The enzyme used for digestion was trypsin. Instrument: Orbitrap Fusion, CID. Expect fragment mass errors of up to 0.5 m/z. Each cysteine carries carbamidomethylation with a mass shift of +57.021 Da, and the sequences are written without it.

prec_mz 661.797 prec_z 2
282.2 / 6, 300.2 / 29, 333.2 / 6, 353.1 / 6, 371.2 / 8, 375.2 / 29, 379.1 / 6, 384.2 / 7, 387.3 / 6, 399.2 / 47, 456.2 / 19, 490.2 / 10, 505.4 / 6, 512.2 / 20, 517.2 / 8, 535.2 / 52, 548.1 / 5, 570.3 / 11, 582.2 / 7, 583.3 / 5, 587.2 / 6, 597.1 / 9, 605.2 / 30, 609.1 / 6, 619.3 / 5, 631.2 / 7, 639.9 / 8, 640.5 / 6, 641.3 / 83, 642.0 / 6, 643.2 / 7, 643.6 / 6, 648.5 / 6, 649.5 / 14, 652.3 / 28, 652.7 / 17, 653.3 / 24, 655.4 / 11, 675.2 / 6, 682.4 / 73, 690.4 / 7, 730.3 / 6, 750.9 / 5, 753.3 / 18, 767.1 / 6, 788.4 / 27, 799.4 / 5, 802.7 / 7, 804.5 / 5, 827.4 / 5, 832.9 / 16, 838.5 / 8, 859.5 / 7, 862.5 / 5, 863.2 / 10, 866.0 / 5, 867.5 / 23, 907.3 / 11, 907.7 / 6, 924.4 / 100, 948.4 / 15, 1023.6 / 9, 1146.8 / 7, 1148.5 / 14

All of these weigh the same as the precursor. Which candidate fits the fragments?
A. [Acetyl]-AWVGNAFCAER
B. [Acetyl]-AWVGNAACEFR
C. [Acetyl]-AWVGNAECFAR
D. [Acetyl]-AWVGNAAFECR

[Acetyl]-AWVGNAFCAER, labeled A. Match counts for b and y ions: 17 for A, 13 for B, 13 for C and 14 for D.

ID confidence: 99%
Matched peaks: 375.2 y_3, 535.2 y_4, 682.4 y_5, 753.3 y_6, 867.5 y_7, 924.4 y_8, 1023.6 y_9, 512.2 y_9(2+), 605.2 y_10(2+), 300.2 b_2, 399.2 b_3, 456.2 b_4, 570.3 b_5, 641.3 b_6, 788.4 b_7, 948.4 b_8, 1148.5 b_10, 517.2 y_4-18, 907.3 y_8-17, 282.2 b_2-18, 371.2 a_3, 652.7 precursor-18(2+)